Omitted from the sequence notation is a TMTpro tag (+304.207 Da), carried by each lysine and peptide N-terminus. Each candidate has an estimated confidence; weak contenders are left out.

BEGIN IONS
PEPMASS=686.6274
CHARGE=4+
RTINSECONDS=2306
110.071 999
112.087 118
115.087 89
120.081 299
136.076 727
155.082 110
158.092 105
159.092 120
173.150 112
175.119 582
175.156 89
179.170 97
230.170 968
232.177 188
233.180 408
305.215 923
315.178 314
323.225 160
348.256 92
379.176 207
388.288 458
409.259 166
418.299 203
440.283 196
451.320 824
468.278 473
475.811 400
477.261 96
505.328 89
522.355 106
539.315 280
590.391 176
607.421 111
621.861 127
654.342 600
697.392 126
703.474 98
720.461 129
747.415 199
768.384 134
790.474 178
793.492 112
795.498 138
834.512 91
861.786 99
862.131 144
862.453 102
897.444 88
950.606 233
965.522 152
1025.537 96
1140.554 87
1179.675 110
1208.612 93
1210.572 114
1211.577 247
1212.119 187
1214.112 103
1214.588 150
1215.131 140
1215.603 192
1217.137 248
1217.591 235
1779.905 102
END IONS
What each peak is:
imm R-NH3: 112.09
imm Y: 136.08
whole tag: 305.22
a1: 440.28
y1: 451.32
b1: 468.28
y5++: 475.81
b2: 539.32
y2-NH3: 590.39
y2: 607.42
b3: 654.34
y12+++: 697.39
y3-NH3: 703.47
b4: 768.38
y4-NH3: 834.51
b10++: 897.44
y5: 950.61
y7: 1179.68
Assignment: YAN[Deamidated]NSNYKNDVMIRK (very high, 98%)
PTMs: deamidation on N3
Bond coverage: 8 of 14
Order not shown by the fragments: S5-K8, N9-D10, V11-I13

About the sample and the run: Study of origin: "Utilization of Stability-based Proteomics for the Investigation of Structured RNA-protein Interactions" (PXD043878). The sample under study is from Homo sapiens. Conditions of this sample: strain: LNCaP; material: nuclear lysate. Digest: trypsin. Peptides were fragmented with HCD and the spectra were recorded on Orbitrap Exploris 480.